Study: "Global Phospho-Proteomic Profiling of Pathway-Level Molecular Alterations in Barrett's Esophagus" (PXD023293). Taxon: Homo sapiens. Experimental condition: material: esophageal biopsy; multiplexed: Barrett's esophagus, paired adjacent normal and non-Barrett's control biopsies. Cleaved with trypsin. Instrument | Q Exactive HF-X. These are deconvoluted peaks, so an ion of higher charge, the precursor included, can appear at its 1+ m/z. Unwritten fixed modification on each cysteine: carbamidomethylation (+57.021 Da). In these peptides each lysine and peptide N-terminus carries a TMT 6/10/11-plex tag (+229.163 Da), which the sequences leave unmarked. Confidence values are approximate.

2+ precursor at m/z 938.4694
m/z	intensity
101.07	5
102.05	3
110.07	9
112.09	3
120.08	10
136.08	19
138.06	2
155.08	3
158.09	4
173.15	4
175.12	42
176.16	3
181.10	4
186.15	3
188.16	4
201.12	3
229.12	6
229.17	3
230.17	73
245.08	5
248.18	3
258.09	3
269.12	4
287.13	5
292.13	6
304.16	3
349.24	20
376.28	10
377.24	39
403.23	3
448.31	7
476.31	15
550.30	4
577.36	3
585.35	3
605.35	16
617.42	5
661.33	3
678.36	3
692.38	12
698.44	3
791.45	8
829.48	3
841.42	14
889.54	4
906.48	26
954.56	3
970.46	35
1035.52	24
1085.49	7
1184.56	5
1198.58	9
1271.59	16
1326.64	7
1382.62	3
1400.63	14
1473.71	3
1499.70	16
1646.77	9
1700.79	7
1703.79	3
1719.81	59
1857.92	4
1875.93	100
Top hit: FVESVDEYQFVER
Posterior probability: 99%
Modifications: only the fixed ones
Elemental formula: C83[13C]4H127N18[15N]O27
Intensity explained: 79%
Bonds covered: 12 of 12
Source protein: Large ribosomal subunit protein mL49 (MRPL49, Q13405)
Location: 38-50
Taxon: Homo sapiens
Annotated peaks:
101.07	5	imm. Q
102.05	3	imm. E
110.07	9	?
112.09	3	imm. R-NH3
120.08	10	imm. F
136.08	19	imm. Y
138.06	2	?
155.08	3	?
158.09	4	y1-NH3
173.15	4	?
175.12	42	y1
176.16	3	?
181.10	4	?
186.15	3	?
188.16	4	?
201.12	3	int VE-CO
229.12	6	int VE
229.17	3	?
230.17	73	whole tag
245.08	5	int DE
248.18	3	?
258.09	3	?
269.12	4	?
287.13	5	y2-NH3
292.13	6	int YQ
304.16	3	y2
349.24	20	a1
376.28	10	?
377.24	39	b1
403.23	3	y3
448.31	7	a2
476.31	15	b2
550.30	4	y4
577.36	3	a3
585.35	3	?
605.35	16	b3
617.42	5	?
661.33	3	y5-NH3
678.36	3	y5
692.38	12	b4
698.44	3	?
791.45	8	b5
829.48	3	?
841.42	14	y6
889.54	4	?
906.48	26	b6
954.56	3	?
970.46	35	y7
1035.52	24	b7
1085.49	7	y8
1184.56	5	y9
1198.58	9	b8
1271.59	16	y10
1326.64	7	b9
1382.62	3	y11-H2O
1400.63	14	y11
1473.71	3	b10
1499.70	16	y12
1646.77	9	?
1700.79	7	?
1703.79	3	?
1719.81	59	?
1857.92	4	?
1875.93	100	precursor